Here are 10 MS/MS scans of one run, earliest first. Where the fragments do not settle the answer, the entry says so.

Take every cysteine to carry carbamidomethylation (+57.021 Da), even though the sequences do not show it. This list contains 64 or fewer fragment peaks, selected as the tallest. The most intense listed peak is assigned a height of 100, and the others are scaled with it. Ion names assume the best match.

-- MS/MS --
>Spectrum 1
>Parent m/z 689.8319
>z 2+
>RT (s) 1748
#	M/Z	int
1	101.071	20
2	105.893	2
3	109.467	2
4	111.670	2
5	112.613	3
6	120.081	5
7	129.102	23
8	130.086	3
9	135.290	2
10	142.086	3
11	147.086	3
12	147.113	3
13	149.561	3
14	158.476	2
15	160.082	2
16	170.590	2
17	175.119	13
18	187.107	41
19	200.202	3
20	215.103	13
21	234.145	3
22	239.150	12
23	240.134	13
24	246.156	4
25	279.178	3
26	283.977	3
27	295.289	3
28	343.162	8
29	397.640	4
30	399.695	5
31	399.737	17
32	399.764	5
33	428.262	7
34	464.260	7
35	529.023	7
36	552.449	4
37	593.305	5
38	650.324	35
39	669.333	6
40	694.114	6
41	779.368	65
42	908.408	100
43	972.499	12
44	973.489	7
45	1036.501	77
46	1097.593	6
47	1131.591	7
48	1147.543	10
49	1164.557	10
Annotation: 101.071 (immonium Q), 120.081 (immonium F), 175.119 (y1), 187.107 (a2), 215.103 (b2), 246.156 (y2), 343.162 (b3), 464.260 (y4), 593.305 (y5), 650.324 (y6), 779.368 (y7), 908.408 (y8), 1036.501 (y9), 1147.543 (y10-NH3), 1164.557 (y10)
Hits:
* DVQKEEGEAFAR	99%

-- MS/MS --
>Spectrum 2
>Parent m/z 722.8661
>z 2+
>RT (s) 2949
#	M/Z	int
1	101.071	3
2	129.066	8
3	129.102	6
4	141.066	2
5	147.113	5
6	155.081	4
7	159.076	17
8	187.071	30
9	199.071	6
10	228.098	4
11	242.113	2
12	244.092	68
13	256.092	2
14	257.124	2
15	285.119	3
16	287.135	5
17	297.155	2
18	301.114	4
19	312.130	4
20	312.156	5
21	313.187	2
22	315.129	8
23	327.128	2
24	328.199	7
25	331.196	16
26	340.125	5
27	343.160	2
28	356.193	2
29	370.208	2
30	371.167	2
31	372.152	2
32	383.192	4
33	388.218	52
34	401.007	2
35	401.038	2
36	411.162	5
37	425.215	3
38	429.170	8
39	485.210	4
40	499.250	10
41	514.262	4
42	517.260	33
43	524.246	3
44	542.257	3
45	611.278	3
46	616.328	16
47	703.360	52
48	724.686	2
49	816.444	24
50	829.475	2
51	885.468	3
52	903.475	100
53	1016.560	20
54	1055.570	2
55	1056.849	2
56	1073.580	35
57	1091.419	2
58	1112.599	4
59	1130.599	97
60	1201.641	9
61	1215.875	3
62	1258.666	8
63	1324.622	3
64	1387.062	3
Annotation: 101.071 (internal-AG-CO), 129.066 (internal-AG), 129.102 (y1-H2O), 147.113 (y1), 155.081 (internal-GP), 159.076 (a2), 187.071 (b2), 242.113 (internal-GPS), 244.092 (b3), 257.124 (internal-AGAG), 287.135 (a4), 313.187 (y3-H2O), 315.129 (b4), 331.196 (y3), 370.208 (y4-H2O), 372.152 (b5), 383.192 (internal-VEGP), 388.218 (y4), 411.162 (b6-H2O), 429.170 (b6), 499.250 (y5-H2O), 514.262 (a7), 517.260 (y5), 524.246 (b7-H2O), 542.257 (b7), 611.278 (b8-H2O), 616.328 (y6), 703.360 (y7), 816.444 (y8), 885.468 (y9-H2O), 903.475 (y9), 1016.560 (y10), 1055.570 (y11-H2O), 1073.580 (y11), 1112.599 (y12-H2O), 1130.599 (y12), 1201.641 (y13), 1258.666 (y14)
Hits:
* DAGAGGLSLSVEGPSK	99%

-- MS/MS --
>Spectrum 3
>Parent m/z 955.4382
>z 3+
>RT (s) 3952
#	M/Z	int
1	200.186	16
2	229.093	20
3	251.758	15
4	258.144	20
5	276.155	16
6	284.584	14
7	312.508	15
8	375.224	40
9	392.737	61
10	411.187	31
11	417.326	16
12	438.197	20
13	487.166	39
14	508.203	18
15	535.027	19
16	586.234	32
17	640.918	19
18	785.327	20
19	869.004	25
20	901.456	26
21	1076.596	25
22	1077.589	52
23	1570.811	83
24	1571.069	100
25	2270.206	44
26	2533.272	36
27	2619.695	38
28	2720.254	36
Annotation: 229.093 (b2), 258.144 (y2-H2O), 276.155 (y2), 375.224 (y3), 901.456 (y17^2+), 1076.596 (y9)
Hits:
* NNSCSLSWNPPTDNGGSPITNYIVEK	60%
* none of these	40%

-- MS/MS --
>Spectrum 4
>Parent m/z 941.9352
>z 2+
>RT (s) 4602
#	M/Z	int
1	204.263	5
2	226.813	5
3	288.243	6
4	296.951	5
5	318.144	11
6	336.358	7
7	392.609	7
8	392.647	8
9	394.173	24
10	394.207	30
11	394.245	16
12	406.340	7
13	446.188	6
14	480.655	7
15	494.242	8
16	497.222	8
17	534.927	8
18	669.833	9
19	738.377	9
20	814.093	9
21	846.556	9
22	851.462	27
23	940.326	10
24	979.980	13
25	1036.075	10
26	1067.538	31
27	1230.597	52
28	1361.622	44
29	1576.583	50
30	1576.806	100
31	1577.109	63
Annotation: 318.144 (internal-PGY), 738.377 (y6), 851.462 (y7), 1067.538 (y9), 1230.597 (y10)
Hits:
* GFPGYMYTDLASIYER	90%

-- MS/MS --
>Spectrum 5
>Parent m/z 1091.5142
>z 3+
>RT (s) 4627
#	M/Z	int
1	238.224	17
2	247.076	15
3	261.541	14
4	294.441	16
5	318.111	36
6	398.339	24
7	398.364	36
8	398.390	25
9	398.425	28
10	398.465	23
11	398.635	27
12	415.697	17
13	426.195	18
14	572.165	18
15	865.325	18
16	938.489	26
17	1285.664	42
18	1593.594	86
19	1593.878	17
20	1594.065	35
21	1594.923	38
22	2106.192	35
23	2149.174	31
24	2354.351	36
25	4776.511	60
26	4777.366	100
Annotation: 247.076 (b2), 318.111 (b3), 1285.664 (y11)
Hits:
* DMAVATGGIVFGDEADM[Oxidation]YKLEDVQLQDLGR	45%
* none of these	55%

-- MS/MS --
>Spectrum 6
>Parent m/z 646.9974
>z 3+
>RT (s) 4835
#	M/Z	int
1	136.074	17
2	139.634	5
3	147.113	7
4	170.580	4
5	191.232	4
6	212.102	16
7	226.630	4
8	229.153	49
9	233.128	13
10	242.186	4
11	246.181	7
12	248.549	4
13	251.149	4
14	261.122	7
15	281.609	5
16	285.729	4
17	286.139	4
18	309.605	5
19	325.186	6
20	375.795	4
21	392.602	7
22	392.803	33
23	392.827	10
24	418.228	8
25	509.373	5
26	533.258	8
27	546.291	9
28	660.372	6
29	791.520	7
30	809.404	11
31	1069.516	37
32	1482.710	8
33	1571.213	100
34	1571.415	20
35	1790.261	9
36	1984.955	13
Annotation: 136.074 (immonium Y), 147.113 (y1), 229.153 (y2-NH3), 246.181 (y2), 286.139 (internal-GLD), 325.186 (internal-PNL), 418.228 (y4), 533.258 (y5), 546.291 (b5), 809.404 (y7), 1069.516 (y9)
Hits:
* LGLDFPNLPYYIDGDVK	90%

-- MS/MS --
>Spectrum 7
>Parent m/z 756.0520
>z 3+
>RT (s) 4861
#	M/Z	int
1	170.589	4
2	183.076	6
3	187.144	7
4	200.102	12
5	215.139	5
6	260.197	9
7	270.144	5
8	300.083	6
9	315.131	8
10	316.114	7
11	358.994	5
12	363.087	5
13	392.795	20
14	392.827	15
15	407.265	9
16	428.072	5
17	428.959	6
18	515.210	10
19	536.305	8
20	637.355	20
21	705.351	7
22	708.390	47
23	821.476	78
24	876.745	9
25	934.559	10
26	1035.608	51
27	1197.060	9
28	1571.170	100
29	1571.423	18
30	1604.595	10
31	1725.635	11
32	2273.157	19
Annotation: 183.076 (b2-NH3), 187.144 (internal-TL-CO), 200.102 (b2), 215.139 (internal-TL), 260.197 (y2), 315.131 (b3), 316.114 (internal-DAE), 407.265 (y3), 515.210 (b5), 536.305 (y4), 637.355 (y5), 708.390 (y6), 821.476 (y7), 934.559 (y8), 1035.608 (y9)
Hits:
* AQDAEVGDGTTSVTLLATEFLK	99%

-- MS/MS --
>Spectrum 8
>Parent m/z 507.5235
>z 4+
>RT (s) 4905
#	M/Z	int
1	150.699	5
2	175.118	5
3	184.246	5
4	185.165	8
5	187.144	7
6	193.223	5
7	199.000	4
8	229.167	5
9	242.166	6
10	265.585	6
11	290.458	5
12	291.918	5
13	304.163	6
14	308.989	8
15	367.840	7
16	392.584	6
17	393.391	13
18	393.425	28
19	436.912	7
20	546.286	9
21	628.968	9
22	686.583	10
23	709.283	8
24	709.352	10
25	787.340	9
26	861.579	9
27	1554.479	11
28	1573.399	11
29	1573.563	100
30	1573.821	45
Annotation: 175.118 (y1), 185.165 (a2), 304.163 (y2), 546.286 (y4), 709.352 (y5)
Hits:
* VILHLKEDQLEYLEER	85%
* none of these	15%

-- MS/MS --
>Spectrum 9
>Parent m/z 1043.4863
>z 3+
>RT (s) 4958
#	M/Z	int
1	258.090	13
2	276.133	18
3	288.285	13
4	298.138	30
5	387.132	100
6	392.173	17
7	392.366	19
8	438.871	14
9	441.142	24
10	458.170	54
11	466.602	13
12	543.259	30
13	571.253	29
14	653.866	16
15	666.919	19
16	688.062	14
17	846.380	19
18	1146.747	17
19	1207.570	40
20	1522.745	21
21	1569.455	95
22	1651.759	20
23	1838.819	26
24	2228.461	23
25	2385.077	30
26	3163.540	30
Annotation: 258.090 (b2), 298.138 (internal-PEA), 387.132 (b3), 458.170 (b4), 543.259 (a5), 571.253 (b5), 846.380 (b7), 1207.570 (y10)
Hits:
* CPEALFQPSFLGMESAGVHETTFNSIMK	90%

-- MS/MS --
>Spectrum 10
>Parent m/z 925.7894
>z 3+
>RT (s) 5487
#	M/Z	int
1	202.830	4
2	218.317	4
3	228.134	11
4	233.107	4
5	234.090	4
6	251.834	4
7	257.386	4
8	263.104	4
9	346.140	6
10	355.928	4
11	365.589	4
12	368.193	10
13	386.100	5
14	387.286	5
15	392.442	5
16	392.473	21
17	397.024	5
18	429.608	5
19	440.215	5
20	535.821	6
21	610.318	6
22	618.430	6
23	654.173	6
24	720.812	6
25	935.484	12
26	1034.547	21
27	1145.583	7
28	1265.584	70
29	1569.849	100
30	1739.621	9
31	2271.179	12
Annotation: 228.134 (internal-GGL), 440.215 (internal-PGGLD), 610.318 (b7), 935.484 (b10), 1034.547 (b11), 1265.584 (y10)
Hits:
* LGPGGLDPVEVFESLPTNLQECFEK	60%
* none of these	40%

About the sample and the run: The sample was taken from Schistosoma mansoni. Experimental condition: material: esophageal fragment of adult worm; time: adult, 45 days after mouse infection. Proteins were subjected to digestion with trypsin. The data come from Q Exactive HF.